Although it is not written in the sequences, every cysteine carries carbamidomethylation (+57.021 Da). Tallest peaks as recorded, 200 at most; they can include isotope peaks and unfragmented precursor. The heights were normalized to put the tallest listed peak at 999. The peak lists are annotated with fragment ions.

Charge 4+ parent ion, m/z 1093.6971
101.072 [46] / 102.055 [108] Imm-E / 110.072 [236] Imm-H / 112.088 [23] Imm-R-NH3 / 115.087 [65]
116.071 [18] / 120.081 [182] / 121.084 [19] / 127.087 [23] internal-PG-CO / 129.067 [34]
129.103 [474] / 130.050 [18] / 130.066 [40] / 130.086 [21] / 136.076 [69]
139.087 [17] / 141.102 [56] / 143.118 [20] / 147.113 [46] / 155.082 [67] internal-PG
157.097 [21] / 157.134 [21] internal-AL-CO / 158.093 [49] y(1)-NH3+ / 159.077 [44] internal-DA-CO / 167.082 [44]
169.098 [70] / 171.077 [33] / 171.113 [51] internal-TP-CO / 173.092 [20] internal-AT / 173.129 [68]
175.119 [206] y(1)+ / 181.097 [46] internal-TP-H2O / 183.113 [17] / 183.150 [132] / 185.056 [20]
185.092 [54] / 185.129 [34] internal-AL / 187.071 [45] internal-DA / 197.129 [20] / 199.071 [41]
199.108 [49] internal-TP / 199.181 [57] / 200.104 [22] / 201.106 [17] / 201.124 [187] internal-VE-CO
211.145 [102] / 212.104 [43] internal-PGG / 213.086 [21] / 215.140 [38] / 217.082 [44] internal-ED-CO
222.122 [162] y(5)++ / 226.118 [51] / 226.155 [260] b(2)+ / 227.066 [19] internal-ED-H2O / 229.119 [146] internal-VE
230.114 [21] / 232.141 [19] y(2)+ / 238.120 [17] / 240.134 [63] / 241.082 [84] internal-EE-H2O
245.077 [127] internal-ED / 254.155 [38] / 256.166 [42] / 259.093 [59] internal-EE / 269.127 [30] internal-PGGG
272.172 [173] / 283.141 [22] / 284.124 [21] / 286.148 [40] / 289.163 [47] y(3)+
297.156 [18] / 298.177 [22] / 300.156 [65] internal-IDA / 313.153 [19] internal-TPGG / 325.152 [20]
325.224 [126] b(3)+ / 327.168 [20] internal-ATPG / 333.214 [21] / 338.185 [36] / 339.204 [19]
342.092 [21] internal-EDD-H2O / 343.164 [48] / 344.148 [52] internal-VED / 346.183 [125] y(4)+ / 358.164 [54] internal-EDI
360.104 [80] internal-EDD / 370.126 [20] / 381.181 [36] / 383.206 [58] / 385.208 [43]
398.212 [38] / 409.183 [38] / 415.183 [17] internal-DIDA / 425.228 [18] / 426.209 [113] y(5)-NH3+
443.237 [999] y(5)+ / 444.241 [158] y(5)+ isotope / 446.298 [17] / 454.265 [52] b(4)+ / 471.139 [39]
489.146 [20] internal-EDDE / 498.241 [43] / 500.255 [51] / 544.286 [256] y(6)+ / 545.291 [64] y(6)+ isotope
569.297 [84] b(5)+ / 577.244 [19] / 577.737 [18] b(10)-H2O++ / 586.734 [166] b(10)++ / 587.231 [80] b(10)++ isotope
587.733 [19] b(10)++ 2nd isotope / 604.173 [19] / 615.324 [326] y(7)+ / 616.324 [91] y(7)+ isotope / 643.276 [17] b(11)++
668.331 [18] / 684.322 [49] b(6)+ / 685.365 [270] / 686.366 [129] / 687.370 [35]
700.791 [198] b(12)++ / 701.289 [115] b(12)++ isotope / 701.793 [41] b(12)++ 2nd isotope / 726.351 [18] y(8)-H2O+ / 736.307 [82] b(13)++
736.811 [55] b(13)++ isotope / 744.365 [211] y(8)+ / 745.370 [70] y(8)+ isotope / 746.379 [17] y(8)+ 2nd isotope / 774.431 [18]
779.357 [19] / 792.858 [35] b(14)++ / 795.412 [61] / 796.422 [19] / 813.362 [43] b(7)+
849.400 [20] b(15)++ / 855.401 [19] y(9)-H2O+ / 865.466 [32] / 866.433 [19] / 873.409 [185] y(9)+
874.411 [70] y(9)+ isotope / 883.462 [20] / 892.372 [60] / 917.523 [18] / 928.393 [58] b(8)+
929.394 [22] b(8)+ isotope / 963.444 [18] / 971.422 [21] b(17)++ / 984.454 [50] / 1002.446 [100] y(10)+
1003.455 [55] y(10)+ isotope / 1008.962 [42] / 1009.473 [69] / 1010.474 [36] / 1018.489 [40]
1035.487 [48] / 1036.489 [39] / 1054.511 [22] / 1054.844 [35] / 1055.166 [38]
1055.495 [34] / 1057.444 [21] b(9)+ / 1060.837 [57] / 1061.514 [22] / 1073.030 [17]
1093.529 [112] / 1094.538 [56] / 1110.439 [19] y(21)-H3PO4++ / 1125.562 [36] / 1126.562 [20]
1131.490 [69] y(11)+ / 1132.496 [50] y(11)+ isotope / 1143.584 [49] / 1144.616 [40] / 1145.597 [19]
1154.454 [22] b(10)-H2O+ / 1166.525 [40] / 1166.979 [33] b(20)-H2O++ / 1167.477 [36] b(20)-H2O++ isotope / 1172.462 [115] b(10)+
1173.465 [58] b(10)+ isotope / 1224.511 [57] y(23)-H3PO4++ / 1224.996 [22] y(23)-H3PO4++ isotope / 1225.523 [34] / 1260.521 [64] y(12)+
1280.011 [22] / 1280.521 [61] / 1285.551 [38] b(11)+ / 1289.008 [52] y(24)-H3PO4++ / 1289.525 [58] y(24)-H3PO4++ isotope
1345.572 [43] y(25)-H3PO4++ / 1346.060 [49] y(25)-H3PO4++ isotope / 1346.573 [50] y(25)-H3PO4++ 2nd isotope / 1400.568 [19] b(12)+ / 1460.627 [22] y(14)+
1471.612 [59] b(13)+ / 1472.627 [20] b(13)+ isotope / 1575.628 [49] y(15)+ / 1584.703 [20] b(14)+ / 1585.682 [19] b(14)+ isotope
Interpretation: PKVEDDEDEDIDALIEDLES(ph)HDGHDAEEEEEEATPGGGR
Assignment confidence: near certain
Also possible: n/a
PTMs: phosphorylation on S20; Formula: C174H264N47O83P; Calculated mass: 4370.7620 Da; Precursor mass error: -0.6 ppm; Share of listed intensity explained: 62%; Precursor neutral mass: 4370.759 Da; Stretches of unproven order: P1-K2, E16-D17, L18-H24, A26-E27

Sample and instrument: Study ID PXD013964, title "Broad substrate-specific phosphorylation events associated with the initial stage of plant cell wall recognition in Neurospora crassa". Biological source: Neurospora crassa. MS instrument: Q Exactive.